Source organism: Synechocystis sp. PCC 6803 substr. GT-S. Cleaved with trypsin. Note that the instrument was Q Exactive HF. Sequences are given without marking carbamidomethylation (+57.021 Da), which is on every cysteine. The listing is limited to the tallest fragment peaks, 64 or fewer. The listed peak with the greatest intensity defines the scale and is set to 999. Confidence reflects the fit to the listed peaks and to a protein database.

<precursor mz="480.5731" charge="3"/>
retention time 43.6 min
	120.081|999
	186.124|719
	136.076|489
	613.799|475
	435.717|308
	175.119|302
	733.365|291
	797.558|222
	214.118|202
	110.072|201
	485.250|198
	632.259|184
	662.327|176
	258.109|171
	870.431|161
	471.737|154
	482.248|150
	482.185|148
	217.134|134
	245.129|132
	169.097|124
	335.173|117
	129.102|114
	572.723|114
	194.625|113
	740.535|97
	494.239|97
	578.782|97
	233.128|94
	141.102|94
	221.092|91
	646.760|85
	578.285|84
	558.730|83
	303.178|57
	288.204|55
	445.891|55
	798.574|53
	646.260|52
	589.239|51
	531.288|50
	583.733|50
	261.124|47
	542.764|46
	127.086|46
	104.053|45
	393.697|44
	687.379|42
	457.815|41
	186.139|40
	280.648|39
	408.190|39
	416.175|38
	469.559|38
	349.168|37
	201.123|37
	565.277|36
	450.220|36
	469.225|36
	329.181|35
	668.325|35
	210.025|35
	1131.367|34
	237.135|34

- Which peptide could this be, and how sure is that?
    NVAADVHAMEQVR (99%)

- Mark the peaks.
  186.12 a2, 613.80 y11 2+, 435.72 y7 2+, 175.12 y1, 733.37 y6, 214.12 b2, 110.07 Imm-H, 485.25 y8 2+, 662.33 y5, 258.11 internal AAD, 870.43 y7, 578.78 y10 2+ M+1, 578.29 y10 2+, 531.29 y4, 542.76 y9 2+, 104.05 Imm-M